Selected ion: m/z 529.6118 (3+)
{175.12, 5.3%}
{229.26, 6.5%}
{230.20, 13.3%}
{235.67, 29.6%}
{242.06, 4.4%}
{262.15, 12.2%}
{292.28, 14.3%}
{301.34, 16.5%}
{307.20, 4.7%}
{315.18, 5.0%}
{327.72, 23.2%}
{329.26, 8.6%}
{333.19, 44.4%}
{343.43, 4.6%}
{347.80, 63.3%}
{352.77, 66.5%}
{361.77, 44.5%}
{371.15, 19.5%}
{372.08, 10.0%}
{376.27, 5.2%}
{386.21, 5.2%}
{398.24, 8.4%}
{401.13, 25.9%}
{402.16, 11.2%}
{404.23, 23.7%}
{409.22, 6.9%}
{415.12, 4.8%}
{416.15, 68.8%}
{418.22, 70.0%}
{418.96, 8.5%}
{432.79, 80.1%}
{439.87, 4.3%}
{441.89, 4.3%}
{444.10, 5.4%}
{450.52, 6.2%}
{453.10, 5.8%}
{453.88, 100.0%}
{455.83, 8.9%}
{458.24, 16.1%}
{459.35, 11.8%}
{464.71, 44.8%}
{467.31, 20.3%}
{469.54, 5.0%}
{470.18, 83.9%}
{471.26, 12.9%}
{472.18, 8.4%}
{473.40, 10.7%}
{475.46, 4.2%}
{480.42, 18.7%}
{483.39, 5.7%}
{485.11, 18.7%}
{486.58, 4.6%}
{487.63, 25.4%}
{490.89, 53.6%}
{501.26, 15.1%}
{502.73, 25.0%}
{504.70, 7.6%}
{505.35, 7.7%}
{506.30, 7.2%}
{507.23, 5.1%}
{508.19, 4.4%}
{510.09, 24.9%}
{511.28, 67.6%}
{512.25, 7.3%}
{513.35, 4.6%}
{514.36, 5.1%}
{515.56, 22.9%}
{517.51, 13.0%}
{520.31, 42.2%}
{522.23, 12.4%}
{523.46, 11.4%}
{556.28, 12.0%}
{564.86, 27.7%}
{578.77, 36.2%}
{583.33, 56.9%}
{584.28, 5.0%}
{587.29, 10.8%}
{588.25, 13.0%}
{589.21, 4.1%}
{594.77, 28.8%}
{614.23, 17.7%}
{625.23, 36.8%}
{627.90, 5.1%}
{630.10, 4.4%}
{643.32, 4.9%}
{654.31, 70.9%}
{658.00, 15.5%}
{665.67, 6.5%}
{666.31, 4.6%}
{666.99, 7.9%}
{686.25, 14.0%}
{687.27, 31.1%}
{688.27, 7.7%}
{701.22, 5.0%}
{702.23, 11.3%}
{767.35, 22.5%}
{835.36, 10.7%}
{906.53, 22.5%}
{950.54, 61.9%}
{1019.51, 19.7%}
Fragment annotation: 175.12 [y1]; 235.67 [y4(2+)]; 262.15 [y2]; 292.28 [y5(2+)]; 301.34 [b1]; 315.18 [y3-H2O]; 327.72 [y6(2+)]; 333.19 [y3]; 361.77 [b6-H3PO4(2+)]; 398.24 [b2]; 418.22 [b7-H3PO4(2+)]; 432.79 [y8(2+)]; 453.88 [b8-H3PO4(2+)]; 458.24 [b7-H2O(2+)]; 470.18 [y4]; 471.26 [y4+i]; 485.11 [b3]; 502.73 [b8(2+) or y10-H3PO4(2+)]; 556.28 [b4]; 578.77 [b10-H3PO4(2+)]; 583.33 [y5]; 584.28 [y5+i]; 625.23 [b5-H3PO4]; 627.90 [b10(2+)]; 654.31 [y6]; 658.00 [b12-H3PO4(2+)]; 767.35 [y7]; 906.53 [b8-H3PO4]; 1019.51 [b9-H3PO4]
Peptide call: [+229.1629]-APSAS[+79.9663]PLALHASR
Estimated probability: 98%
Modifications: a TMT 6/10/11-plex tag on the N-terminus and phosphorylation on S5 | Formula: C63[13C]4H113N19[15N]O22P | Monoisotopic mass: 1585.8180 Da | Protein: MICAL-like protein 1 (MICALL1, Q8N3F8) | Location: 482-494 | Measured neutral mass: 1585.814 Da | Order not shown by the fragments: none

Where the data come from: Species sampled: Homo sapiens. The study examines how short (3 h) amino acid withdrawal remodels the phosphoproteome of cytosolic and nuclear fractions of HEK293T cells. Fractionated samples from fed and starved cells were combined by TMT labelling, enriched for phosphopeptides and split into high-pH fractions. Recorded for this sample: strain: HEK293T; material: cells; extract: phosphopeptide enrichment (Fe-NTA); fraction: 1. enzyme=trypsin. MS instrument: Orbitrap Fusion Lumos | fragmentation: CID. The fragment scans are low resolution (about ±0.5 m/z).